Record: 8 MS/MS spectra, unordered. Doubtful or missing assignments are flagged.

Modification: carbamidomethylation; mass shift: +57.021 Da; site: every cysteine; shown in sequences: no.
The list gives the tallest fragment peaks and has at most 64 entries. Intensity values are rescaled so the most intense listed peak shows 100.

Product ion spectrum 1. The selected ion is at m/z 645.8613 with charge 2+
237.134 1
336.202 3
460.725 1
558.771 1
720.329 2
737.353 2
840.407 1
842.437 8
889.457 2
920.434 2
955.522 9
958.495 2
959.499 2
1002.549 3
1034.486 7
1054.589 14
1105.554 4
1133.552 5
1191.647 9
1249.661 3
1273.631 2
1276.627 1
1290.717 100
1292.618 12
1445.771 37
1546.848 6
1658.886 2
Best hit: VHVIFNYK[hydroxyisobutyryl]GK
Probability correct: 25%
Not ruled out: VHVIFNYKGK[hydroxyisobutyryl] - 5%
The peaks do not settle the modification site.
Ion assignments, taking the likeliest candidate: y(6) = 842.437 | y(7) = 955.522 | y(8) = 1054.589 | y(9) = 1191.647 | b(2) = 237.134 | b(3) = 336.202 | p = 1290.717

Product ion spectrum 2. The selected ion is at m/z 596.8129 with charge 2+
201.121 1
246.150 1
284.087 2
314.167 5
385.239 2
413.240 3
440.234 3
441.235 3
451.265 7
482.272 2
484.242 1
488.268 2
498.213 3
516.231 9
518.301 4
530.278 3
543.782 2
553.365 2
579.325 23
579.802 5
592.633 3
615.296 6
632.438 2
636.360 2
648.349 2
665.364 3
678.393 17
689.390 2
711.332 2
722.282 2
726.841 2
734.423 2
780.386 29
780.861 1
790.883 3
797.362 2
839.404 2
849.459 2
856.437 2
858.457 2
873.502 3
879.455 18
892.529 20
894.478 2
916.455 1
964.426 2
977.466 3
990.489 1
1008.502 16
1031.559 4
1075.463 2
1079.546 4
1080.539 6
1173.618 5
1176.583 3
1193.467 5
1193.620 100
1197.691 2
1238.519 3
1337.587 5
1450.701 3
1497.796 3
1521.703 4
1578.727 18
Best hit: IAEVDFEK[hydroxyisobutyryl]R
Probability correct: 90%
Not ruled out: none in contention
Molecular formula: C53H85N13O18 | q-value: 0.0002 | Species: Mus musculus | Order not fixed by the main ion series: E7-R9
Ion assignments: y(3) = 518.301 | y(4) = 665.364 | y(5) = 780.386 | y(6) = 879.455 | y(6)^2 = 440.234 | y(7) = 1008.502 | y(8) = 1079.546 | b(3) = 314.167 | b(4) = 413.240 | y(7)-18 = 990.489

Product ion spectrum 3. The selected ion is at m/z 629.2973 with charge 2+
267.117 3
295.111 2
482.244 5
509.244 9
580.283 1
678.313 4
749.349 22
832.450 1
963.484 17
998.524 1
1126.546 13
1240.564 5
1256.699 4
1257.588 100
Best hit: MYK[hydroxyisobutyryl]AECLEK
Probability correct: 90%
Not ruled out: none in contention
Molecular formula: C54H88N12O18S2 | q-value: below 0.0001 | Species: Mus musculus | Order not fixed by the main ion series: E5-K9
Ion assignments: y(5) = 678.313 | y(6) = 749.349 | y(7) = 963.484 | y(7)^2 = 482.244 | y(8) = 1126.546 | b(2) = 295.111 | b(3) = 509.244 | b(4) = 580.283 | a(2) = 267.117 | p = 1257.588

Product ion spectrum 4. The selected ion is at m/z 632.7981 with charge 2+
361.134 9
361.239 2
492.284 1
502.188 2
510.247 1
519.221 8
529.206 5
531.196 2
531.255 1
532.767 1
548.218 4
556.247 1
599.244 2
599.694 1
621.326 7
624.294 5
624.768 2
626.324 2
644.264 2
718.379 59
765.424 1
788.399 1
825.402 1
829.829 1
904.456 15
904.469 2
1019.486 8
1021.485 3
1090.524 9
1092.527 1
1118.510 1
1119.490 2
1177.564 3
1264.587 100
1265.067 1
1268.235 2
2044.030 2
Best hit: SSADWPEMK[hydroxyisobutyryl]K
Probability correct: 85%
Not ruled out: none in contention
Molecular formula: C55H85N13O19S | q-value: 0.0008 | Species: Mus musculus | Order not fixed by the main ion series: K9-K10
Ion assignments: y(2) = 361.239 | y(3) = 492.284 | y(4) = 621.326 | y(5) = 718.379 | y(6) = 904.456 | y(7) = 1019.486 | y(7)^2 = 510.247 | y(8) = 1090.524 | y(9) = 1177.564 | b(4) = 361.134 | b(6) = 644.264 | b(5)-18 = 529.206 | p = 1264.587

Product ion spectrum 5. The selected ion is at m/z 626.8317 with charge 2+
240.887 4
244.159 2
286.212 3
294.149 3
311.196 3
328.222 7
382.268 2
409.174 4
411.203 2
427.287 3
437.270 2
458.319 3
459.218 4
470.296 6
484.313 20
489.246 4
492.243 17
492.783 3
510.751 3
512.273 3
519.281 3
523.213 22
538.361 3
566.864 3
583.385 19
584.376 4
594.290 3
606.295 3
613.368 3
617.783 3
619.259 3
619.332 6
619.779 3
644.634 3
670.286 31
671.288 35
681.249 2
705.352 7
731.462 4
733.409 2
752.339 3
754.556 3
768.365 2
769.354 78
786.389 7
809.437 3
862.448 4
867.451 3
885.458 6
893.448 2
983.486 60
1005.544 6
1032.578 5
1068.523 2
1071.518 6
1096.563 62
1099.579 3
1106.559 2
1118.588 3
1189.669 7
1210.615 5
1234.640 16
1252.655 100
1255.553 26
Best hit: GVIK[hydroxyisobutyryl]VFNDM[Oxidation]K
Probability correct: 90%
Not ruled out: none in contention
Molecular formula: C56H93N13O17S | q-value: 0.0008 | Species: Mus musculus | Order not fixed by the main ion series: G1-V2
Ion assignments: y(2) = 294.149 | y(3) = 409.174 | y(4) = 523.213 | y(5) = 670.286 | y(6) = 769.354 | y(7) = 983.486 | y(7)^2 = 492.243 | y(8) = 1096.563 | b(4) = 484.313 | b(5) = 583.385 | b(9) = 1106.559 | y(4)-64 = 459.218 | y(6)-64 = 705.352 | y(8)-64 = 1032.578 | p = 1252.655 | int. IK[hydroxyisobutyryl] = 328.222

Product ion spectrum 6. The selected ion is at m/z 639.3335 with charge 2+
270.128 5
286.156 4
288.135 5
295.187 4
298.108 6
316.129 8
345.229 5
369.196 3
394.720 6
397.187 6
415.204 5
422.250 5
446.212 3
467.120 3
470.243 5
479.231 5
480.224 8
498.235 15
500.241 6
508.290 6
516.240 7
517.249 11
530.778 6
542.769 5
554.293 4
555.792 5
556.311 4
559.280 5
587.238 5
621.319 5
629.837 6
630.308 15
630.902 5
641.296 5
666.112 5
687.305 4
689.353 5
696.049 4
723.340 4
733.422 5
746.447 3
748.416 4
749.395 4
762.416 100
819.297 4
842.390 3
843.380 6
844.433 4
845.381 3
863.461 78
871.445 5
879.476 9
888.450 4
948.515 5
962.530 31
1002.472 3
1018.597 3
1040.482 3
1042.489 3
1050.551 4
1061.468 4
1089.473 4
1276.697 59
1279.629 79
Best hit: no reliable match

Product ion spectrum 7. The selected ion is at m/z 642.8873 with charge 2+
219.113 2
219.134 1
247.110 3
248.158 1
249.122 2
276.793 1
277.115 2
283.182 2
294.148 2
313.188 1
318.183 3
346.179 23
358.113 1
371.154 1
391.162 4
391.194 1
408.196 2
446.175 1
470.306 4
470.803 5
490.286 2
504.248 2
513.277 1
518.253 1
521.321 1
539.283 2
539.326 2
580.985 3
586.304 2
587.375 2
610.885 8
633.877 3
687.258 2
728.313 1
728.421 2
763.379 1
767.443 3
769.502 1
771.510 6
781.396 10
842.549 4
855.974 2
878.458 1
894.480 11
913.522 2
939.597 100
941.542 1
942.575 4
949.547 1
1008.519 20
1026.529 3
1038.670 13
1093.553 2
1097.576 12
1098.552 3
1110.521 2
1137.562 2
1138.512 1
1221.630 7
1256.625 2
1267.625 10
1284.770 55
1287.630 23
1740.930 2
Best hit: M[Oxidation]VVPAALK[hydroxyisobutyryl]VVR
Probability correct: 40%
Not ruled out: none in contention
Ion assignments: y(6) = 771.510 | y(7) = 842.549 | y(8) = 939.597 | y(8)^2 = 470.306 | y(9) = 1038.670 | b(2) = 247.110 | b(3) = 346.179 | a(2) = 219.113 | a(3) = 318.183 | p-18^2 = 633.877 | p = 1284.770

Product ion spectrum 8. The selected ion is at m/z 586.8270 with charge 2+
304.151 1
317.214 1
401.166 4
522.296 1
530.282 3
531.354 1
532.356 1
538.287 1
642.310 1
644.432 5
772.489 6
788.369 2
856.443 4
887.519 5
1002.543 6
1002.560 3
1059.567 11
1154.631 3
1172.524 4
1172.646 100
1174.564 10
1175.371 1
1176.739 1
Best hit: LGDDQLK[hydroxyisobutyryl]VAK
Probability correct: 90%
Not ruled out: none in contention
Molecular formula: C51H89N13O18 | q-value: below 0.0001 | Species: Mus musculus | Order not fixed by the main ion series: V8-K10
Ion assignments: y(3) = 317.214 | y(4) = 531.354 | y(5) = 644.432 | y(6) = 772.489 | y(7) = 887.519 | y(8) = 1002.543 | y(9) = 1059.567 | y(9)^2 = 530.282 | b(4) = 401.166 | b(6) = 642.310 | b(7) = 856.443 | p = 1172.646

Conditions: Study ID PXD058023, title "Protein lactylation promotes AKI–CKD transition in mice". Organism(s): Mus musculus. Proteolytic enzyme: trypsin. Spectra from timsTOF Pro. Processing: isotope clusters collapsed and converted to charge 1; other peaks left as measured.